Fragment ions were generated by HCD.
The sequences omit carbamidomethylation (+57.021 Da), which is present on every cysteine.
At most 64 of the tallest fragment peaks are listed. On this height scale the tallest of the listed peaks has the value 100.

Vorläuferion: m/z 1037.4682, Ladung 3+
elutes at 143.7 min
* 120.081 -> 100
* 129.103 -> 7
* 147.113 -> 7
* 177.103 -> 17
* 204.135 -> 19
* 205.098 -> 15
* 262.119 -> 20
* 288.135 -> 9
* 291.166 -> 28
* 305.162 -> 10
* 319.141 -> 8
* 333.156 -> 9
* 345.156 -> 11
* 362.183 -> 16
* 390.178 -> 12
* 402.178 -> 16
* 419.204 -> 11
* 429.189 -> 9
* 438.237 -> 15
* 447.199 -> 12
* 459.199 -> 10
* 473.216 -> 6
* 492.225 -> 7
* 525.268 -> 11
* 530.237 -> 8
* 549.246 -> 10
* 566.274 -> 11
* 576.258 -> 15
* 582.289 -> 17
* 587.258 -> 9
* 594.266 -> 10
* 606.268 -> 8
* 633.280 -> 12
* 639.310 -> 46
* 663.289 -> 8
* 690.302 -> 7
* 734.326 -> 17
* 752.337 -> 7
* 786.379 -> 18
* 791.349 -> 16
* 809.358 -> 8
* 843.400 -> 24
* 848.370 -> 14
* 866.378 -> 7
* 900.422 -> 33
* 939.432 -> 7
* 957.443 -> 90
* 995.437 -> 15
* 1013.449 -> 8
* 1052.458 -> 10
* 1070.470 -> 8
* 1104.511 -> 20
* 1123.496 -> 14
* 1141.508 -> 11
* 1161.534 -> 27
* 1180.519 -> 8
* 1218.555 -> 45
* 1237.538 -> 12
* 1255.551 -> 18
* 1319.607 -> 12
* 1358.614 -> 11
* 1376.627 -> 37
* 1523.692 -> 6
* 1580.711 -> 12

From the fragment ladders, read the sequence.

The 3+ precursor at m/z 1037.4682 corresponds to a neutral mass of 3109.383 Da.

y ions read from the C-terminal end; the starting point is water plus a proton (19.018):
y1 147.113: +128.095 = K
y2 204.135: +57.022 = G
y3 291.166: +87.031 = S
y4 438.237: +147.071 = F
y5 525.268: +87.031 = S
y6 582.289: +57.021 = G
y7 639.310: +57.021 = G
y8 786.379: +147.069 = F
y9 843.400: +57.021 = G
y10 900.422: +57.022 = G
y11 957.443: +57.021 = G
y12 1104.511: +147.068 = F
y13 1161.534: +57.023 = G
y14 1218.555: +57.021 = G
y15 1319.607: +101.052 = T
y16 1376.627: +57.020 = G
y17 1523.692: +147.065 = F
y18 1580.711: +57.019 = G
The last y ion falls 1529.68 short of MH+, which corresponds to an unassigned stretch

Starting from a proton (1.007), the b series reads from the N-terminus:
b2 205.098: +204.091 = a gap consistent with F + G
b3 262.119: +57.021 = G
b4 333.156: +71.037 = A
b5 390.178: +57.022 = G
b6 447.199: +57.021 = G
b7 594.266: +147.067 = F
b9 752.337: +158.071 = a gap consistent with A + S, or G + T
b10 809.358: +57.021 = G
b11 866.378: +57.020 = G
b12 1013.449: +147.071 = F
b13 1070.470: +57.021 = G
b14 1141.508: +71.038 = A
b? 1255.551: +114.043 = maybe N, or G + G

Joining the ladders at b 1255.551 and y 1580.711: 275.14 = a gap consistent with F + Q, or K + M(+15.99)

Putting the steps together: <204.091>GAGGF<158.071>GGFGA<114.043><275.14>GFGTGGFGGGFGGSFSGK. This is not a full sequence.

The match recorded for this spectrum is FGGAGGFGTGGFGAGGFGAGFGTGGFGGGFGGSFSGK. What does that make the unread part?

- FG: calculated 204.090, observed 204.091
- GT: calculated 158.069, observed 158.071
- GG: calculated 114.043, observed 114.043
- FGA: calculated 275.127, observed 275.14
Calculated mass 3109.374 Da; observed 3109.383 Da.

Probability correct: 0.99
Fragment matches:
* 120.081 = imm(F)
* 129.103 = y1-H2O+
* 147.113 = y1+
* 177.103 = a2+
* 204.135 = y2+
* 205.098 = b2+
* 262.119 = b3+
* 291.166 = y3+
* 305.162 = a4+
* 319.141 = int. GGFG
* 333.156 = b4+
* 362.183 = a5+
* 390.178 = b5+
* 419.204 = a6+
* 429.189 = b6-H2O+
* 438.237 = y4+
* 447.199 = b6+
* 525.268 = y5+
* 566.274 = a7+
* 576.258 = b7-H2O+
* 582.289 = y6+
* 594.266 = b7+
* 633.280 = b8-H2O+
* 639.310 = y7+
* 734.326 = b9-H2O+
* 752.337 = b9+
* 786.379 = y8+
* 791.349 = b10-H2O+
* 809.358 = b10+
* 843.400 = y9+
* 848.370 = b11-H2O+
* 866.378 = b11+
* 900.422 = y10+
* 939.432 = y11-H2O+
* 957.443 = y11+
* 995.437 = b12-H2O+
* 1013.449 = b12+
* 1052.458 = b13-H2O+
* 1070.470 = b13+
* 1104.511 = y12+
* 1123.496 = b14-H2O+
* 1141.508 = b14+
* 1161.534 = y13+
* 1180.519 = b15-H2O+
* 1218.555 = y14+
* 1237.538 = b16-H2O+
* 1255.551 = b16+
* 1319.607 = y15+
* 1358.614 = y16-H2O+
* 1376.627 = y16+
* 1523.692 = y17+
* 1580.711 = y18+